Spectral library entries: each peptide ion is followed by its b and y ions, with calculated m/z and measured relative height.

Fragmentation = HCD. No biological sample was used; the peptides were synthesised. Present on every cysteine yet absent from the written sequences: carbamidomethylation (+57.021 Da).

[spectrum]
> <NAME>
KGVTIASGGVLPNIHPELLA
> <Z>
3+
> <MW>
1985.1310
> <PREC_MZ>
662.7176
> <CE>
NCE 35
      Mass     I(rel)        ion
================================
   186.124          4         b2
   203.139         33         y2
   285.192          7         b3
   285.684          1       b6^2
   316.223          2         y3
   340.192         24       y6^2
   357.711          3       b8^2
   386.222         11       b9^2
   435.756          3      b10^2
   492.298          1      b11^2
   499.324         15         b5
   502.282          8       y9^2
   542.318         16         y5
   558.824          2      y10^2
   570.361         14         b6
   597.846          1      b13^2
   654.388          3      b14^2
   657.393          7         b7
   679.377          7         y6
   714.414          6         b8
   722.917         12      b15^2
   771.436         67         b9
   771.444         67      b16^2
   792.461          3         y7
   835.965         17      b17^2
   870.504        100        b10
   892.507         22      b18^2
   906.504          4         y8
   949.049          3      b19^2
   983.588         20        b11
  1003.557         51         y9
  1116.641          3        y10
  1194.684          1        b13
  1307.768          2        b14

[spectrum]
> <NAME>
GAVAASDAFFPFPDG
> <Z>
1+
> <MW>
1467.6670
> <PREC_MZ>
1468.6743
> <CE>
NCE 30
      Mass     I(rel)        ion
================================
   228.134          6         b3
   288.119        100         y3
   299.171          8         b4
   370.208          6         b5
   435.187         17         y4
   532.240         35         y5
   572.267         10         b7
   643.305         15         b8
   679.309         37         y6
   790.373         16         b9
   937.441          5        b10

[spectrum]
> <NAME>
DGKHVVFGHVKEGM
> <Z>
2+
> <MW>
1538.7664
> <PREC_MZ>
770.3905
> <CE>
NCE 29
      Mass     I(rel)        ion
================================
   150.058         11         y1
   207.080          4         y2
   301.151         12         b3
   336.122          5         y3
   438.210         26         b4
   464.217         85         y4
   489.251         24       b9^2
   537.278         85         b5
   538.785         30      b10^2
   563.286         31         y5
   602.833         67      b11^2
   620.319         71      y11^2
   636.346         53         b6
   667.354        100      b12^2
   684.366         13      y12^2
   695.865         54      b13^2
   700.345         17         y6
   712.877         92      y13^2
   757.366         39         y7
   783.415         32         b7
   840.436         10         b8
   904.435         58         y8
   977.495         29         b9
  1003.503         83         y9
  1076.564         42        b10
  1102.571         44        y10
  1204.659          4        b11
  1239.630         33        y11

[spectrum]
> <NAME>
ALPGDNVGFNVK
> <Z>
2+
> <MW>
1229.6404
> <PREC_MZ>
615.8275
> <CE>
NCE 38
      Mass     I(rel)        ion
================================
   147.113         38         y1
   185.128         16         b2
   246.181         23         y2
   360.224         34         y3
   507.293         18         y4
   523.767         53      y10^2
   564.314        100         y5
   663.382         26         y6
   777.425         27         y7
   892.452         26         y8
   949.474         83         y9
  1046.526         29        y10

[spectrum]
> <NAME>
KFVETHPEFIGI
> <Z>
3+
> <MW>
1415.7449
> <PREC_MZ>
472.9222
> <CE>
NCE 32
      Mass     I(rel)        ion
================================
   132.102         59         y1
   189.123         56         y2
   276.171          6         b2
   302.207          1         y3
   371.698          7       b6^2
   375.239          3         b3
   420.224          2       b7^2
   484.745        100       b8^2
   504.282          2         b4
   558.280         66       b9^2
   571.298          1      y10^2
   578.318          1         y5
   605.329          2         b5
   614.822          2      b10^2
   643.332          7      b11^2
   742.388         27         b6
   968.484          4         b8
  1115.552          4         b9